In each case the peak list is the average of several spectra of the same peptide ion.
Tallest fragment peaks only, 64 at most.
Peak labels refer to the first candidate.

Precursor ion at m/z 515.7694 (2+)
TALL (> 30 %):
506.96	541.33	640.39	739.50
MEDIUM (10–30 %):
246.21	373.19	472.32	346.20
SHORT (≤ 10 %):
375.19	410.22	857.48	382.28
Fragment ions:
541.33	y6
640.39	y7
739.50	y8
410.22	y5-H2O
373.19	b3-H2O
472.32	b4-H2O
857.48	b9-H2O
506.96	parent-H2O++
Leading candidate: QYVVISAGGH
Confidence: 0.90
Could also be: none found
Mods: none; Intensity explained: 88%; Bonds covered: 3 of 9; Species: Escherichia coli; Residues whose order the peaks leave open: Q1-Y2, I5-H10

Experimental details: Derived from Escherichia coli. The fragments were produced by HCD. Fragment tolerance: 0.5 m/z.